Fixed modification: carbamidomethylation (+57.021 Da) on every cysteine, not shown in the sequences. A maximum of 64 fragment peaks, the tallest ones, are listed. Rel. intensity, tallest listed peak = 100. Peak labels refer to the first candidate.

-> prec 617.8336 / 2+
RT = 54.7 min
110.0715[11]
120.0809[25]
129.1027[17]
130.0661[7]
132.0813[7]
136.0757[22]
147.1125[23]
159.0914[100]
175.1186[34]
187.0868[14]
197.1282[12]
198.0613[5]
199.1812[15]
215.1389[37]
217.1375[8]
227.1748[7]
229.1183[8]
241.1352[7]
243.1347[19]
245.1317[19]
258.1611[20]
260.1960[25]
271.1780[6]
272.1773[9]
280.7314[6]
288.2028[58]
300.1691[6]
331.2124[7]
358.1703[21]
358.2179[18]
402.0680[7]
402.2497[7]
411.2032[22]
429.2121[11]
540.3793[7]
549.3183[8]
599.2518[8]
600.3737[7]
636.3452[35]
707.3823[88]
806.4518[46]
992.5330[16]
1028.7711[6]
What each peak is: 175.1186 y1 +R, 331.2124 y3 +GV, 402.2497 y4 +A, 549.3183 y5 +F, 636.3452 y6 +S, 707.3823 y7 +A, 806.4518 y8 +V, 992.5330 y9 +W, 243.1347 b2 +EL, 429.2121 b3 +W, 411.2032 b3-H2O, 215.1389 a2, 272.1773 internal LW-CO, 300.1691 internal LW, 120.0809 imm F, 159.0914 imm W
Proposed sequence: ELWVASFAGVR
Probability: 0.99
Other candidates: none found
Modified residues: none | Chemical formula: C58H87N15O15 | Calculated monoisotopic mass: 1233.6506 Da | Precursor error: +1.7 ppm | Backbone bonds with an ion: 8 of 10 | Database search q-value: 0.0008 | Measured neutral mass: 1233.653 Da | Residues whose order the peaks leave open: E1-L2, G9-V10

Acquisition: Peptides were generated by digestion with trypsin. Fragmentation was carried out by HCD, with Q Exactive as the instrument.